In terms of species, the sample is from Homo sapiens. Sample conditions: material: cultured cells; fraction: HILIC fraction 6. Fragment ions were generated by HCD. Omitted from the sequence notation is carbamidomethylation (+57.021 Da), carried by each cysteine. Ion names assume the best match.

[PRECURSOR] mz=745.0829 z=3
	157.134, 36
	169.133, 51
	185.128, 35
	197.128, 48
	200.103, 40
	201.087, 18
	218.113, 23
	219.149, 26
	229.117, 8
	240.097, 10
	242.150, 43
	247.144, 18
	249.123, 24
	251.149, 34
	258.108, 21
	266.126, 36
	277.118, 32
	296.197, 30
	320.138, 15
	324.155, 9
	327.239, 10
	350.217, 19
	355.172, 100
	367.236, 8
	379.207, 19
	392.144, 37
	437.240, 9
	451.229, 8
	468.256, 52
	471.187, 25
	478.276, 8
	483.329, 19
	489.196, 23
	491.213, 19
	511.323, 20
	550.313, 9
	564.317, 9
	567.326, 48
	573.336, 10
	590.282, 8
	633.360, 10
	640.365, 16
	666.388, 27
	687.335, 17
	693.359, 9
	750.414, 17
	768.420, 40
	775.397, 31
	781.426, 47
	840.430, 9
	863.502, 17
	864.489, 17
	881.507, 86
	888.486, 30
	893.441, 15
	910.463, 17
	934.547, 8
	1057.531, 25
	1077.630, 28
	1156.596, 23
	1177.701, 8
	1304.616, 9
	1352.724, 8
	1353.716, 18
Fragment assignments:
218.113: y2 +QA
355.172: y3 +H
468.256: y4 +L
567.326: y5 +V
666.388: y6 +V
781.426: y7 +D
910.463: y8 +E
1057.531: y9 +F
1156.596: y10 +V
1352.724: y12 +PV
185.128: b2 +AL
242.150: b3 +G
511.323: b6 +LGV
640.365: b7 +E
768.420: b8 +Q
881.507: b9 +L
1077.630: b11 +PV
200.103: y2-18
201.087: y2-17
451.229: y4-17
893.441: y8-17
750.414: b8-18
863.502: b9-18
864.489: b9-17
157.134: a2
483.329: a6
169.133: internal PV-28
197.128: internal PV
219.149: internal VF-28
229.117: internal VE
240.097: internal EQ-18
247.144: internal VF
249.123: internal FE-28
251.149: internal LH
258.108: internal EQ
266.126: internal HQ
277.118: internal FE
296.197: internal PVV
350.217: internal VLH
379.207: internal LHQ
392.144: internal FED
478.276: internal VLHQ
491.213: internal VFED
687.335: internal PVVFED
Peptide candidates:
* ALGLGVEQLPVVFEDVVLHQA - 0.99
Modifications: none; Intensity explained: 83%; Backbone bonds with an ion: 15 of 20; From protein: Fatty acid synthase (FASN, P49327); Position in protein: 902-922